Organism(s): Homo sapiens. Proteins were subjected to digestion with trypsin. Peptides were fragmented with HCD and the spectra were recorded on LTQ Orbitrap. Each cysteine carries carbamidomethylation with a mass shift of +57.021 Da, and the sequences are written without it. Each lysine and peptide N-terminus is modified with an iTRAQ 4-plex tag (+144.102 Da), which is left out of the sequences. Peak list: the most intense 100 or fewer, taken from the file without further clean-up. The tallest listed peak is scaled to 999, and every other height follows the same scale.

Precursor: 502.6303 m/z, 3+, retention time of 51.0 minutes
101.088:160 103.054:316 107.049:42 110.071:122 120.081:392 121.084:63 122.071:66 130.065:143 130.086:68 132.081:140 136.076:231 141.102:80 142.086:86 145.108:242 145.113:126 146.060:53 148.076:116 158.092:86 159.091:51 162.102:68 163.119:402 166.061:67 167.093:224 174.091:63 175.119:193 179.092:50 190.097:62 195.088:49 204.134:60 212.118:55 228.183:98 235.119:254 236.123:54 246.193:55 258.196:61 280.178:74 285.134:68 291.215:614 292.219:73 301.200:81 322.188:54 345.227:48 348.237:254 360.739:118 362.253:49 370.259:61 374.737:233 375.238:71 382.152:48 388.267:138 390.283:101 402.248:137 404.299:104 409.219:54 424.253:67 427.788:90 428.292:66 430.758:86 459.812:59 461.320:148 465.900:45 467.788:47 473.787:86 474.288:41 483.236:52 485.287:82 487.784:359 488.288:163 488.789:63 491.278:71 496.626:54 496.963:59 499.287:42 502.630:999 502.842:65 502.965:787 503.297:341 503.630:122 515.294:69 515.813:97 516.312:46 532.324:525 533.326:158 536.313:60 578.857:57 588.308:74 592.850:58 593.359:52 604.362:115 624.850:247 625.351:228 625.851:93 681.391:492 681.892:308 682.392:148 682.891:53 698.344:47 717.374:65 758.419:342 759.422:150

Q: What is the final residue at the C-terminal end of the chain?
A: Arginine, R.

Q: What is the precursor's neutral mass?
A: In daltons, 1504.869, from (m/z − 1.00728) × 3.

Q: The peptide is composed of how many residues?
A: Residues: 10.

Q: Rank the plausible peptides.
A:
* LSMKPEPLFR (confident)

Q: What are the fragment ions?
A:
* 120.081 = imm(F)
* 121.084 = imm(F) M+1
* 158.092 = y1-NH3
* 175.119 = y1
* 258.196 = b1
* 322.188 = y2
* 345.227 = b2
* 374.737 = b4^2
* 375.238 = b4^2 M+1
* 487.784 = b6^2
* 488.288 = b6^2 M+1
* 488.789 = b6^2 M+2
* 491.278 = int SMK
* 496.626 = precursor-H2O^3
* 496.963 = precursor-NH3^3
* 502.630 = precursor^3
* 502.965 = precursor^3 M+1
* 503.297 = precursor^3 M+2
* 503.630 = precursor^3 M+3
* 515.294 = y4-NH3
* 515.813 = y7^2
* 516.312 = y7^2 M+1
* 532.324 = y4
* 533.326 = y4 M+1
* 536.313 = b7^2
* 592.850 = b8^2
* 624.850 = y9^2
* 625.351 = y9^2 M+1
* 625.851 = y9^2 M+2
* 758.419 = y6
* 759.422 = y6 M+1

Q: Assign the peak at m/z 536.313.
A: For m/z 536.313, the assignment is b7^2: the first 7 residues (LSMKPEP), charge 2+.